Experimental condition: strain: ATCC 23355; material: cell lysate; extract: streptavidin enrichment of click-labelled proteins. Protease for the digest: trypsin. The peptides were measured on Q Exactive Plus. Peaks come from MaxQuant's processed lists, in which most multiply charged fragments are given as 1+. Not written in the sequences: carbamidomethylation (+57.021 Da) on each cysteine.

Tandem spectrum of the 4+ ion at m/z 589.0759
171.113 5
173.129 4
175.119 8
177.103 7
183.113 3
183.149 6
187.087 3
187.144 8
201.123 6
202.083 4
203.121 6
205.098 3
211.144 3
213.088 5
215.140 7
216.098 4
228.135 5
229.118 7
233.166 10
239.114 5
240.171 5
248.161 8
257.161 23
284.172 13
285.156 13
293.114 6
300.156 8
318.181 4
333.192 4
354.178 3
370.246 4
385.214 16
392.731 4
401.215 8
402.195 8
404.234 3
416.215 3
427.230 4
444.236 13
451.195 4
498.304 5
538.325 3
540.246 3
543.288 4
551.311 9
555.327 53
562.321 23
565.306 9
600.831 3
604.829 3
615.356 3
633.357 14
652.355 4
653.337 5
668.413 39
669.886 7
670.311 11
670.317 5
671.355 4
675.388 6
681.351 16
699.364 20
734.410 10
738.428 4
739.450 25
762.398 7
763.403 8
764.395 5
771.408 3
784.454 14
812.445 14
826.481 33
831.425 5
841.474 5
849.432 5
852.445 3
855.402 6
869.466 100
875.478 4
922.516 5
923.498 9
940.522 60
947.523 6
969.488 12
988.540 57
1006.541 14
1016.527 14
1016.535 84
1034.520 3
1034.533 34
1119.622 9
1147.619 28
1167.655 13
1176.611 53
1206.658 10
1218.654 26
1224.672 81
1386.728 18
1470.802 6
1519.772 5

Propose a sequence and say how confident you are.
{"MNRPLSLGFIGGGINSAIGLTHK": 0.99}

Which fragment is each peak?
| m/z | ion |
|---|---|
| 171.113 | internal LG |
| 173.129 | internal LS-CO |
| 177.103 | internal GF-CO |
| 183.113 | internal LS-H2O |
| 183.149 | internal PL-CO |
| 187.144 | internal LT-CO |
| 201.123 | internal LS |
| 202.083 | internal NS |
| 205.098 | internal GF |
| 211.144 | internal PL |
| 215.140 | internal LT |
| 228.135 | internal IN |
| 239.114 | internal TH |
| 284.172 | y2 |
| 285.156 | internal GIN |
| 318.181 | internal LGF |
| 385.214 | y3 |
| 402.195 | b3 |
| 498.304 | y4 |
| 555.327 | y5 |
| 615.356 | internal PLSLGF |
| 668.413 | y6 |
| 681.351 | b6-H2O |
| 699.364 | b6 |
| 734.410 | y15-NH3++ |
| 739.450 | y7 |
| 784.454 | a7 |
| 812.445 | b7 |
| 826.481 | y8 |
| 841.474 | a8 |
| 852.445 | b8-NH3 |
| 869.466 | b8 |
| 922.516 | y9-H2O |
| 923.498 | y9-NH3 |
| 940.522 | y9 |
| 988.540 | a9 |
| 1016.535 | b9 |
| 1167.655 | y12 |
| 1206.658 | y13-H2O |
| 1224.672 | y13 |

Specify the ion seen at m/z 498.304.
What appears at m/z 498.304 is y4, namely the last 4 residues (LTHK), charge 1+.

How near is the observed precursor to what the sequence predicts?
Calculation gives m/z 589.0757, hence an error of +0.4 ppm.